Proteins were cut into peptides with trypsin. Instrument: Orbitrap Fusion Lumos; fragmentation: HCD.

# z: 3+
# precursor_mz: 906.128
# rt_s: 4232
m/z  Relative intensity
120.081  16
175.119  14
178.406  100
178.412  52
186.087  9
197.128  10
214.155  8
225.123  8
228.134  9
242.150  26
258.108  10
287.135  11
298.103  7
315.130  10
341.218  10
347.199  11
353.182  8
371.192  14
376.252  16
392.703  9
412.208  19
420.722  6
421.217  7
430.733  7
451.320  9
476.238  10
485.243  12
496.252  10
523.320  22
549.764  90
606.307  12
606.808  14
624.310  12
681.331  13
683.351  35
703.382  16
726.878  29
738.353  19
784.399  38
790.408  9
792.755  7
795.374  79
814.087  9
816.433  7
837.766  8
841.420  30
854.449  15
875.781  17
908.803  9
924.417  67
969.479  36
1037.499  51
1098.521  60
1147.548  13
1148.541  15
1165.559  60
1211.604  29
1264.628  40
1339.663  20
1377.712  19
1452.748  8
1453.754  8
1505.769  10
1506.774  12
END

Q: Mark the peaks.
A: 175.119 y1 +R, 496.252 y4 +GTY, 624.310 y6 +GA, 681.331 y7 +G, 738.353 y8 +G, 795.374 y9 +G, 924.417 y10 +E, 1037.499 y11 +L, 1165.559 y12 +Q, 1264.628 y13 +V, 1377.712 y14 +L, 1505.769 y15 +Q, 376.252 b1 +[TMTpro]-A, 523.320 b2 +F, 683.351 b3 +C[Carbamidomethyl], 784.399 b4 +T, 841.420 b5 +G, 969.479 b6 +Q, 1098.521 b7 +E, 1211.604 b8 +L, 1339.663 b9 +Q, 1452.748 b10 +L, 421.217 y3-H2O, 1147.548 y12-H2O, 1148.541 y12-NH3, 186.087 internal GQ, 214.155 internal LQ-CO, 228.134 internal VQ, 242.150 internal LQ, 258.108 internal QE, 287.135 internal TGQ, 315.130 internal GQE, 341.218 internal QLV, 353.182 internal QEL-H2O, 371.192 internal QEL, 120.081 imm. F, 1453.754 b10 13C, 1506.774 y15 13C

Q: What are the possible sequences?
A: [TMTpro]-AFC[Carbamidomethyl]TGQELQLVQLEGGGGAGTYR
Probability correct: 0.99
Lower-ranked matches: n/a

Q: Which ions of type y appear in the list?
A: y1, y4, y6, y7, y8, y9, y10, y11, y12, y13, y14 and y15.

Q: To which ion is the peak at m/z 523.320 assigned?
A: m/z 523.320: b2, the first 2 residues (AF), charge 1+.

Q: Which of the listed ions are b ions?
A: b1, b2, b3, b4, b5, b6, b7, b8, b9 and b10.